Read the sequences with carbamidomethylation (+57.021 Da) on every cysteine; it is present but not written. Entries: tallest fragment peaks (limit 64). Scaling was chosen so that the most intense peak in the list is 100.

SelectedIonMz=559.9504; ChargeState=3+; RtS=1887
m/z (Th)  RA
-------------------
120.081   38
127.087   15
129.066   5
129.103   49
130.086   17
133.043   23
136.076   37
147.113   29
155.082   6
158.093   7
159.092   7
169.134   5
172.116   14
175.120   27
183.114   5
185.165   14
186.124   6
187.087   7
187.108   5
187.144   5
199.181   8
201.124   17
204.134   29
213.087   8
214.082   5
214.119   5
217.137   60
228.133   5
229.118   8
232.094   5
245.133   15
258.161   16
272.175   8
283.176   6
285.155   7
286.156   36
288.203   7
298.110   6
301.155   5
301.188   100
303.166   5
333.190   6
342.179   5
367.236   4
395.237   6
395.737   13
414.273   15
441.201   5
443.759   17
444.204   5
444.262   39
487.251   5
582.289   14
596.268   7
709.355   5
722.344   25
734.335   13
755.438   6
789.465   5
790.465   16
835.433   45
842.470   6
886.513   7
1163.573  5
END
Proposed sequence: MLSSGVCTSNVQLPGK (90%)
Elemental formula: C69H120N20O24S2
Precursor error: +4.0 ppm
Share of listed intensity explained: 40%
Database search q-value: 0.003
Organism: Mus musculus
Neutral mass: 1676.829 Da
Residues the ladder does not order: M1-L2, S3-T8, N10-Q12
Fragment annotation:
301.19,y3
217.14,a2
129.10,y1-H2O
147.11,y1
204.13,y2
133.04,C(cam) immonium
130.09,y1-NH3
414.27,y4
245.13,b2
283.18,y3-H2O
842.47,y8
755.44,y7
186.12,y2-H2O
214.08,internal SSG-H2O
187.11,y2-NH3
342.18,internal NVQ
232.09,internal SSG

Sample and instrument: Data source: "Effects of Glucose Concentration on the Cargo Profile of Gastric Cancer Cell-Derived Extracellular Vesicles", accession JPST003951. Species: Mus musculus. Experimental condition: strain: GAN-KP gastric cancer cells; material: extracellular vesicles from conditioned medium. Proteolysis: trypsin. Spectra were acquired on Q Exactive.